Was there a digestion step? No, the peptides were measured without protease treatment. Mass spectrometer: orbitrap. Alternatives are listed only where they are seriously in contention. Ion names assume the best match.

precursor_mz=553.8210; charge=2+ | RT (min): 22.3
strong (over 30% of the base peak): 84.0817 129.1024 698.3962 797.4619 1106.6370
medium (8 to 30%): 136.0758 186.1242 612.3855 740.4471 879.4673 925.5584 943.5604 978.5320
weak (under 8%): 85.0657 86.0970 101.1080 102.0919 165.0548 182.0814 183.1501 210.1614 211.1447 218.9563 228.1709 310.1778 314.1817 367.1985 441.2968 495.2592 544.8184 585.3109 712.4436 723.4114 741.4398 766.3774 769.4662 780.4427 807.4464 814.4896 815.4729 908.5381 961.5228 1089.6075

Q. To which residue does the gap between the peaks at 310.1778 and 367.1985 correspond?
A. Gap 57.0207: glycine (G), residue mass 57.0215.

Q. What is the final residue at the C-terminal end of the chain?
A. Tyrosine, symbol Y.

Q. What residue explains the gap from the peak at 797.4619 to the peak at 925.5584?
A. gap=128.0965; residue=lysine (K); residue mass=128.0950

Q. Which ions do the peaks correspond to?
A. y1 +Y (182.0814), y2 +K (310.1778), y3 +G (367.1985), y5 +GA (495.2592), y7 +RD (766.3774), y8 +L (879.4673), y9 +V (978.5320), b2 +KV (228.1709), b5 +LRD (612.3855), b7 +GA (740.4471), b8 +G (797.4619), b9 +K (925.5584), y9-NH3 (961.5228), b2-H2O (210.1614), b2-NH3 (211.1447), b7-NH3 (723.4114), b8-NH3 (780.4427), b9-NH3 (908.5381), a1 (101.1080), a7 (712.4436), a8 (769.4662), precursor-H2O++ (544.8184), precursor (1106.6370), internal GK (186.1242), internal GAGK (314.1817), K-NH3 immonium (84.0817), L/I immonium (86.0970), Y immonium (136.0758)

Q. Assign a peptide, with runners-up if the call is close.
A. KVLRDGAGKY
Assignment confidence: confident